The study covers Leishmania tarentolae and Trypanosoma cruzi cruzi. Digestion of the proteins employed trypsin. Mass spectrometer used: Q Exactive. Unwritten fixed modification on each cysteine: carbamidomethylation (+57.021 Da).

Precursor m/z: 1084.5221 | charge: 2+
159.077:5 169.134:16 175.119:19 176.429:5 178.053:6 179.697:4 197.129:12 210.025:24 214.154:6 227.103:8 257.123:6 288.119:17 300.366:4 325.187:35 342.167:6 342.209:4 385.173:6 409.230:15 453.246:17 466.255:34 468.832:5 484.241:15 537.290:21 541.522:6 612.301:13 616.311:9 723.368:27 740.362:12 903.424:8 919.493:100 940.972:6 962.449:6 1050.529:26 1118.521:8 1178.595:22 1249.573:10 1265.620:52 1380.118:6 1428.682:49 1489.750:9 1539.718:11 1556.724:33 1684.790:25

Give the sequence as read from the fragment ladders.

The neutral mass calculated from the precursor m/z 1084.5221 and charge 2+ is 2167.030 Da.

y-ion ladder, read starting at the C-terminus, from H2O plus a proton (19.018):
y1 175.119: +156.101 = R
y3 409.230: +234.111 = a gap that may be A + Y, or F + S, or H + P (this step gives no order)
y4 466.255: +57.025 = G
y5 537.290: +71.035 = A
y6 723.368: +186.078 = W
y8 919.493: +196.125 = a gap that may be P + V (this step gives no order)
y9 1050.529: +131.036 = M
y10 1178.595: +128.066 = Q
y11 1265.620: +87.025 = S
y12 1428.682: +163.062 = Y
y13 1556.724: +128.042 = Q
y14 1684.790: +128.066 = Q
The gap from the last y ion to the whole peptide (MH+) is 483.25, which corresponds to a gap, not read here

Stepping through the b ions from the N-terminus, beginning from a proton (1.007):
b2 159.077: +158.070 = a gap that may be A + S, or G + T (this step gives no order)
b3 288.119: +129.042 = E
b4 385.173: +97.054 = P
b5 484.241: +99.068 = V
b6 612.301: +128.060 = Q
b7 740.362: +128.061 = Q
b8 903.424: +163.062 = Y
b10 1118.521: +215.097 = a gap that may be N + T, or Q + S (this step gives no order)
b11 1249.573: +131.052 = M

These singly charged ions give only part of the sequence: <158.070>EPVQQYSQM<196.125>WAG<234.111>R.

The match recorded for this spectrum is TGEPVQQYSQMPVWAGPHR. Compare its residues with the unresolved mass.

158.070 = TG (calculated 158.069)
196.125 = PV (calculated 196.121)
234.111 = PH (calculated 234.112)
Peptide mass: 2167.027 Da (calculated).

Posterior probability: 99%
Peaks accounted for: 159.077 (b2), 169.134 (internal-PV-CO), 175.119 (y1), 197.129 (internal-PV), 227.103 (internal-EP), 257.123 (internal-QQ), 288.119 (b3), 325.187 (internal-PVQ), 385.173 (b4), 409.230 (y3), 453.246 (internal-PVQQ), 466.255 (y4), 484.241 (b5), 537.290 (y5), 612.301 (b6), 616.311 (internal-PVQQY), 723.368 (y6), 740.362 (b7), 903.424 (b8), 919.493 (y8), 940.972 (y16 2+), 1050.529 (y9), 1118.521 (b10), 1178.595 (y10), 1249.573 (b11), 1265.620 (y11), 1428.682 (y12), 1539.718 (y13-NH3), 1556.724 (y13), 1684.790 (y14)